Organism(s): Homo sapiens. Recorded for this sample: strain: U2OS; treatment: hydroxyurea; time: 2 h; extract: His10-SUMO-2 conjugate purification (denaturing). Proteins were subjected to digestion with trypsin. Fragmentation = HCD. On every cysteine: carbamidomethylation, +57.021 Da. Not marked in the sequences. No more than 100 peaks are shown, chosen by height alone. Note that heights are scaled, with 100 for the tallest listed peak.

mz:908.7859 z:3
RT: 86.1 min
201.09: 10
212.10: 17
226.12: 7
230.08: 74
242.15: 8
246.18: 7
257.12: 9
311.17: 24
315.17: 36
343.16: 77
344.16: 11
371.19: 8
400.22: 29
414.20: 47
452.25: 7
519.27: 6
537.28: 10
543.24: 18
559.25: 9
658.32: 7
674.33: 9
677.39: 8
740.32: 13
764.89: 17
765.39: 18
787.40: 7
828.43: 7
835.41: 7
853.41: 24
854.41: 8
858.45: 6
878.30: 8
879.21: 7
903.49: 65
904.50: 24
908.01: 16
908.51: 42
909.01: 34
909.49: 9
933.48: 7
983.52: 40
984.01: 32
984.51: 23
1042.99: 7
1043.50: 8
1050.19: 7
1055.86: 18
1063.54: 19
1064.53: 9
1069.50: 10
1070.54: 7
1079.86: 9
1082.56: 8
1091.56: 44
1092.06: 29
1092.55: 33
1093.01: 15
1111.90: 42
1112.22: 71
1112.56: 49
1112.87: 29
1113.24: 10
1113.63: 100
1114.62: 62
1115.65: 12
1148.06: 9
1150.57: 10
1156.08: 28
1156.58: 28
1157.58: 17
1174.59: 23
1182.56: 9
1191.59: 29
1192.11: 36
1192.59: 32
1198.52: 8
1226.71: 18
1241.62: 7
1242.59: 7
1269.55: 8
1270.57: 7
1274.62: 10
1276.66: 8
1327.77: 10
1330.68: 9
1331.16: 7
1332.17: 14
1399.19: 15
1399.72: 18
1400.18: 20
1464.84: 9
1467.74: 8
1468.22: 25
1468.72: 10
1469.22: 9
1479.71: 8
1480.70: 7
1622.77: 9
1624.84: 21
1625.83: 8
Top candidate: [Carbamyl]-EGLAESEPMICHTLPLPEGFQVVK
P(correct): 99%
PTMs: carbamylation on the N-terminus; Molecular formula: C120H190N30O38S2; Source protein: Transcriptional repressor CTCF (CTCF, P49711); Location: 145-168; Organism: Homo sapiens
Marked peaks:
201.09: AE internal
230.08: b2
242.15: GLA internal
246.18: y2
315.17: a3
343.16: b3
344.16: b3 isotope
371.19: GLAE internal
414.20: b4
452.25: y8 2+
543.24: b5
559.25: PEGFQ internal
658.32: PEGFQV internal
677.39: y6
740.32: PMICHT internal
903.49: y8
904.50: y8 isotope
983.52: y17 2+
984.01: y17 2+ isotope
984.51: y17 2+ 2nd isotope
1082.56: y19-H2O 2+
1091.56: y19 2+
1092.06: y19 2+ isotope
1113.63: y10
1156.08: y20 2+
1156.58: y20 2+ isotope
1191.59: y21 2+
1226.71: y11
1276.66: y23 2+
1327.77: y12
1464.84: y13
1624.84: y14
1625.83: y14 isotope